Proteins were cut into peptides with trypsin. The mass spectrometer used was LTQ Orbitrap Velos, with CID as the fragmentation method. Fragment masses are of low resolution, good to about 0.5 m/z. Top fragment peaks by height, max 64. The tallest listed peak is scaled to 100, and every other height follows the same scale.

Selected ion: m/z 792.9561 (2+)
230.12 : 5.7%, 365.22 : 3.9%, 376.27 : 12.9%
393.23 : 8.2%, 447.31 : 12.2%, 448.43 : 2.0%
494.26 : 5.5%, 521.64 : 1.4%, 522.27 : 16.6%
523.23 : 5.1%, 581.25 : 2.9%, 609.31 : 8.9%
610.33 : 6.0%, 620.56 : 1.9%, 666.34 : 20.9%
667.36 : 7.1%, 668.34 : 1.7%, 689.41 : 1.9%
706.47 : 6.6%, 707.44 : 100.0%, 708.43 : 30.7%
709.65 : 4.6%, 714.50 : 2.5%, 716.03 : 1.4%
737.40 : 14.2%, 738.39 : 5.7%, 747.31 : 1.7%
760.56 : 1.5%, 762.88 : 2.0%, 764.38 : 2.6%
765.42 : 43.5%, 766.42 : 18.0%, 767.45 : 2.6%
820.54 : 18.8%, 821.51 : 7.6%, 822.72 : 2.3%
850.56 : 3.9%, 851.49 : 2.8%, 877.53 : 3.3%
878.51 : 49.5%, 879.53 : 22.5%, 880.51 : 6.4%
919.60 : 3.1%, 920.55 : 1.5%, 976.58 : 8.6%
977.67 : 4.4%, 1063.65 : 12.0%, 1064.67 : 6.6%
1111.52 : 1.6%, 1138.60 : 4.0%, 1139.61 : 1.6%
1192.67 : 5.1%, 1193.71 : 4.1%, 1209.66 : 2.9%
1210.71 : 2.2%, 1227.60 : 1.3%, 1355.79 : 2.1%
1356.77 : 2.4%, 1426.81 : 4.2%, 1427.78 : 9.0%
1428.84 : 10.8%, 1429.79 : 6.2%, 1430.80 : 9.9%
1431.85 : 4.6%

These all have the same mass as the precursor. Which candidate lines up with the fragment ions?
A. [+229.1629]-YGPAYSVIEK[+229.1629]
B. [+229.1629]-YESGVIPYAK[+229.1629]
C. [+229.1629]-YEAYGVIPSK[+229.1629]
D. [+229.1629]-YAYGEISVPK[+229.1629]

Choose B, [+229.1629]-YESGVIPYAK[+229.1629].

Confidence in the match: very high, 99%
Marked peaks: {"y1": 376.27, "y2": 447.31, "y3": 610.33, "y4": 707.44, "y5": 820.54, "y6": 919.60, "y7": 976.58, "y8": 1063.65, "y9": 1192.67, "b1": 393.23, "b2": 522.27, "b3": 609.31, "b4": 666.34, "b5": 765.42, "b6": 878.51, "b8": 1138.60, "b9": 1209.66, "y4-H2O": 689.41, "a1": 365.22, "a2": 494.26, "a3": 581.25, "a5": 737.40, "a6": 850.56, "y2 M+1": 448.43, "b2 M+1": 523.23, "b4 M+1": 667.36, "y4 M+1": 708.43, "b5 M+1": 766.42, "y5 M+1": 821.51, "b6 M+1": 879.53, "y6 M+1": 920.55, "y7 M+1": 977.67, "y8 M+1": 1064.67, "b8 M+1": 1139.61, "y9 M+1": 1193.71, "b9 M+1": 1210.71}